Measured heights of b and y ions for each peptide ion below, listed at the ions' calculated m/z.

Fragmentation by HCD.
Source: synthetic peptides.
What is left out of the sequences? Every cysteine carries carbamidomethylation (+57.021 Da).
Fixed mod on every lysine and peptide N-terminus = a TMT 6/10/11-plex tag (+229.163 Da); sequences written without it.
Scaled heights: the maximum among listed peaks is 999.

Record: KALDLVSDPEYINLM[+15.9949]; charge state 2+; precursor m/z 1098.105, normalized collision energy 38
166.053 ... 390 [y1]
279.137 ... 270 [y2]
393.180 ... 60 [y3]
506.264 ... 10 [y4]
587.428 ... 200 [b1]
593.384 ... 90 [b7++]
650.897 ... 999 [b8++]
658.465 ... 100 [b2]
699.424 ... 50 [b9++]
763.945 ... 300 [b10++]
771.549 ... 60 [b3]
845.477 ... 40 [b11++]
886.576 ... 360 [b4]
999.660 ... 130 [b5]
1098.729 ... 110 [b6]
1185.761 ... 40 [b7]
1300.788 ... 230 [b8]
1526.883 ... 20 [b10]

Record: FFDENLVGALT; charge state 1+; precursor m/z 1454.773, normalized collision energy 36
377.239 ... 330 [b1]
524.307 ... 170 [b2]
639.334 ... 859 [b3]
768.377 ... 390 [b4]
882.419 ... 999 [b5]
995.504 ... 390 [b6]
1094.572 ... 150 [b7]
1151.593 ... 160 [b8]
1222.631 ... 50 [b9]

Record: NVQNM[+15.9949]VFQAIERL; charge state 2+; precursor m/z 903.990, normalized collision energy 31
288.203 ... 390 [y2]
344.213 ... 999 [b1]
417.246 ... 150 [y3]
443.282 ... 629 [b2]
530.330 ... 120 [y4]
571.340 ... 490 [b3]
601.367 ... 170 [y5]
685.383 ... 340 [b4]
832.418 ... 160 [b5]
838.443 ... 330 [b12++]
876.494 ... 619 [y7]
931.487 ... 300 [b6]
975.562 ... 180 [y8]
1078.555 ... 140 [b7]
1206.614 ... 170 [b8]
1236.641 ... 110 [y10]
1277.651 ... 180 [b9]
1364.699 ... 220 [y11]